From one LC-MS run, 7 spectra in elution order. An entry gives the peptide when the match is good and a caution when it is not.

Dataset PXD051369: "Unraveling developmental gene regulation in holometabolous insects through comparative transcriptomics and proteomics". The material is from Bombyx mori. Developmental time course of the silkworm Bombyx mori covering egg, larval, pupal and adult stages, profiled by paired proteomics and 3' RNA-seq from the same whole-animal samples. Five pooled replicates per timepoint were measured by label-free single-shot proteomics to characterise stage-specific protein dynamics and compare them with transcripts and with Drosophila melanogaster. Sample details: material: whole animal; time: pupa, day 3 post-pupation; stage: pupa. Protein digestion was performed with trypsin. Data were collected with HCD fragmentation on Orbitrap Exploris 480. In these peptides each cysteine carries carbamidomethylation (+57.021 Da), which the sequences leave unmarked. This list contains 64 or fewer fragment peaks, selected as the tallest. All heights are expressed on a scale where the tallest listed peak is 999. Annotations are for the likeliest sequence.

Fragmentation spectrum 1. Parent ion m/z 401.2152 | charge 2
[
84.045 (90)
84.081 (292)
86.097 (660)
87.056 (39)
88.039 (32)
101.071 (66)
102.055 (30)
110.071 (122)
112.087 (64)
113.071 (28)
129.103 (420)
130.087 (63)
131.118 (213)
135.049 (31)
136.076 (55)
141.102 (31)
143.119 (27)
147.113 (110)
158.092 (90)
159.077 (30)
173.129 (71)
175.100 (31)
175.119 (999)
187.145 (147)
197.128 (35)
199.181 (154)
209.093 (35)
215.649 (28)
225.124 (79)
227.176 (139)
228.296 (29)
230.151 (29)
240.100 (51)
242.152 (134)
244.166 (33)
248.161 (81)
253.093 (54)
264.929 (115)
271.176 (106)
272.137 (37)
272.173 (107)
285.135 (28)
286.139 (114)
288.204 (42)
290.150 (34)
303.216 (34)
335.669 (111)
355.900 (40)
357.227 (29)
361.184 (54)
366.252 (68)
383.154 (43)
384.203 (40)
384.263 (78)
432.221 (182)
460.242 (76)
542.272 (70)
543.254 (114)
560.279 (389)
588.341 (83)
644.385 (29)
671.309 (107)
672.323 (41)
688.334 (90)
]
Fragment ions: 175.12 y1 | 290.15 y2 | 361.18 y3 | 432.22 y4 | 560.28 y5 | 688.33 y6 | 242.15 b2 | 158.09 y1-17 | 272.14 y2-18 | 542.27 y5-18 | 543.25 y5-17 | 671.31 y6-17 | 335.67 y6-18^2+ | 225.12 b2-17 | 84.05 Imm-Q-17 | 86.10 Imm-L/I | 88.04 Imm-D | 101.07 Imm-Q | 112.09 Imm-R-17
Assignment: LQQAADR (98%)
Formula: C32H56N12O12 | Error: +2.2 ppm | Share of listed intensity explained: 49% | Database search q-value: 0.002 | Protein match: Stathmin (692907, A0A8R2C7C4)

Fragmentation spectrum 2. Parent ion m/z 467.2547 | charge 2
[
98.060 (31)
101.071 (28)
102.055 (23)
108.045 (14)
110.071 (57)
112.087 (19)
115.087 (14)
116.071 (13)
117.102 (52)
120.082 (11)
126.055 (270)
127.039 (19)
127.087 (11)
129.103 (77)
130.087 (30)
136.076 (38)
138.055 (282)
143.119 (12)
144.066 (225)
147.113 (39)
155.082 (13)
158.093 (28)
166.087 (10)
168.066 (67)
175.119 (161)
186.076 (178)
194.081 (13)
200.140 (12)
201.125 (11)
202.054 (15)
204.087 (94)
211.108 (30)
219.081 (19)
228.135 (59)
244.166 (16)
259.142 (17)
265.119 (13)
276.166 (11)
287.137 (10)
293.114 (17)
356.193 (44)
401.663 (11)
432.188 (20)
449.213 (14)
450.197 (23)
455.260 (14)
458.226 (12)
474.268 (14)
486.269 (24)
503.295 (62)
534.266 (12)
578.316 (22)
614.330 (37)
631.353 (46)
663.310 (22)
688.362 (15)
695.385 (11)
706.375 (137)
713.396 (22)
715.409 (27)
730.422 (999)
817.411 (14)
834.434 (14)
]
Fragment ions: -
Assignment: no reliable match

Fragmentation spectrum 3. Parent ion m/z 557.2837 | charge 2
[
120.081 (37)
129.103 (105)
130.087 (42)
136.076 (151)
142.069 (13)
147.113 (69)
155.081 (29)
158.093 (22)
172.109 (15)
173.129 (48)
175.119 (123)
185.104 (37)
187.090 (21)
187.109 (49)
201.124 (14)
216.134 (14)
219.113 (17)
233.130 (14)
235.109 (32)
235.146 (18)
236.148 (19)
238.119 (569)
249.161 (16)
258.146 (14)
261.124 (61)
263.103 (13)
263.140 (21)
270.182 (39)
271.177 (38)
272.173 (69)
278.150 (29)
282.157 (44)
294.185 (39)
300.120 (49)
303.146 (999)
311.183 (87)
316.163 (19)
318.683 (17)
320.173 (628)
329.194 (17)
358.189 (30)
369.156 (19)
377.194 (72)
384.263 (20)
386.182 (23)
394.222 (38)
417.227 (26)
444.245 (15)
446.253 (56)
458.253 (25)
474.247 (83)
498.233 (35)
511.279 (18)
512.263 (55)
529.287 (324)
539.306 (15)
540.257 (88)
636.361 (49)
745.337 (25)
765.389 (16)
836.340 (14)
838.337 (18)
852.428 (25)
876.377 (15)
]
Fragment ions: -
Assignment: none found

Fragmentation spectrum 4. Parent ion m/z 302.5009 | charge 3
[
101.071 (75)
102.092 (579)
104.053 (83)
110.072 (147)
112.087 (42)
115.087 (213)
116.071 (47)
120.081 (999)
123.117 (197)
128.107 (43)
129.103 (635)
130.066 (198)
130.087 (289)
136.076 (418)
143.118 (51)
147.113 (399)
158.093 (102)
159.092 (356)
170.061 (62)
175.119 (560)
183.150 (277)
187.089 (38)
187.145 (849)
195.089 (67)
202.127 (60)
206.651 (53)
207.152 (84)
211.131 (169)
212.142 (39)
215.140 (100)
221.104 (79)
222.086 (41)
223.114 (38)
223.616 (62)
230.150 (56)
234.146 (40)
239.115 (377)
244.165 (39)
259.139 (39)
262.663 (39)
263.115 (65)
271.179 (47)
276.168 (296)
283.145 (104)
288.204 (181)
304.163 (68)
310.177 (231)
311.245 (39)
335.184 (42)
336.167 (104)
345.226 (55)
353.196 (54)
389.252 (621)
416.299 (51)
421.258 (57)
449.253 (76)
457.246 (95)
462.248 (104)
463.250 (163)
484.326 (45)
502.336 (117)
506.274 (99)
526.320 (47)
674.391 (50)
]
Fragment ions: 147.11 y1 | 310.18 y2 | 457.25 y3 | 239.12 b2 | 336.17 b3 | 449.25 b4 | 129.10 y1-18 | 130.09 y1-17 | 221.10 b2-18 | 421.26 a4 | 110.07 Imm-H | 120.08 Imm-F | 136.08 Imm-Y
Assignment: THPIFYK (80%)

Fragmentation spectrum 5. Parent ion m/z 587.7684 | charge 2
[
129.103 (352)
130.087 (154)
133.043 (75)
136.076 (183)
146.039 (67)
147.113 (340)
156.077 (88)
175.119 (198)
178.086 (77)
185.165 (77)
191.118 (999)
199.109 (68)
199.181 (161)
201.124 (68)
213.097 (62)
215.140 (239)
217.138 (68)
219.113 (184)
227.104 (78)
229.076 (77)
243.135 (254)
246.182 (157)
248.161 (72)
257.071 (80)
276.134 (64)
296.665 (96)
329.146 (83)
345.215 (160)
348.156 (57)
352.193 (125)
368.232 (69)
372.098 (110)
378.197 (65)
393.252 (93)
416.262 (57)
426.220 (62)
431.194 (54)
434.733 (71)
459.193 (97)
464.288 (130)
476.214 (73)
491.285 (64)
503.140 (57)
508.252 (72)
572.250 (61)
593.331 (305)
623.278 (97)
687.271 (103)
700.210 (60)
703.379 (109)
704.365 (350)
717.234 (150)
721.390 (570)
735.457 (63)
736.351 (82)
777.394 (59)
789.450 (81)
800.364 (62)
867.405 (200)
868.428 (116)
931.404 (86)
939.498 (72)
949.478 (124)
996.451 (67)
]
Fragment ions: -
Assignment: no reliable match

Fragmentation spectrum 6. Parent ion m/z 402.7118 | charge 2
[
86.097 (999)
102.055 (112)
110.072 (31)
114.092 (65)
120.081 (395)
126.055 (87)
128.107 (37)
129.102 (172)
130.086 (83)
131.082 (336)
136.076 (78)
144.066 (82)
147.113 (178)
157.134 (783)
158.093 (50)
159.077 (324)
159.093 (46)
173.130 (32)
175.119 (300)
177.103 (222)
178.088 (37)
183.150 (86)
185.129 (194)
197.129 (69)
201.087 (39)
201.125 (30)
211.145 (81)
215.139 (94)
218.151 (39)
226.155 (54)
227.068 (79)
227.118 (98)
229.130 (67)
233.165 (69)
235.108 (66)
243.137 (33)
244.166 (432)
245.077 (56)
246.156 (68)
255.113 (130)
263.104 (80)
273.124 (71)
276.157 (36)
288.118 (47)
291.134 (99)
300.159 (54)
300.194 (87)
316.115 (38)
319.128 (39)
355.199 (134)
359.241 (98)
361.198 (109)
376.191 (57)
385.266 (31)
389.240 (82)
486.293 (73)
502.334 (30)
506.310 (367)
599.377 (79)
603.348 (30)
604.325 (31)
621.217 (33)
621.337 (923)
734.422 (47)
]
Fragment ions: -
Assignment: unassigned

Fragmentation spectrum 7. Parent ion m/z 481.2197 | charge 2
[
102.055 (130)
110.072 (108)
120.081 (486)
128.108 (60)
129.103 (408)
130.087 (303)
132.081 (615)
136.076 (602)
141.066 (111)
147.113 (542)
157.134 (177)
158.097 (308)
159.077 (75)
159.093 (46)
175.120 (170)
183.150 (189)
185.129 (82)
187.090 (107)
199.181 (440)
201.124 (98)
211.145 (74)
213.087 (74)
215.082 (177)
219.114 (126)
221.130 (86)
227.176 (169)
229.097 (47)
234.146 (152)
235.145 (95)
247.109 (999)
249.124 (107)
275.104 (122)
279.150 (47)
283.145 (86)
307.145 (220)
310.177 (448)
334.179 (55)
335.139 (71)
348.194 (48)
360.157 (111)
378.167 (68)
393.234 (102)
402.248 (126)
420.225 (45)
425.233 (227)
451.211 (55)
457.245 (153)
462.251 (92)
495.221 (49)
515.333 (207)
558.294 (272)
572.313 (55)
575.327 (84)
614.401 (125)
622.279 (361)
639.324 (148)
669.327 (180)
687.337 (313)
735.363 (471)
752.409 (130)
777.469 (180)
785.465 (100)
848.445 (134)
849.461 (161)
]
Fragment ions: 147.11 y1 | 310.18 y2 | 457.25 y3 | 247.11 b2 | 129.10 y1-18 | 130.09 y1-17 | 229.10 b2-18 | 219.11 a2 | 102.06 Imm-E | 120.08 Imm-F | 136.08 Imm-Y
Assignment: VM(ox)EEFYK (45%)
Likely interfering peptide: IPLTM(ox)LMK [z=2] - 211.15 b2 | 572.31 b5 | 639.32 y5 | 752.41 y6 | 849.46 y7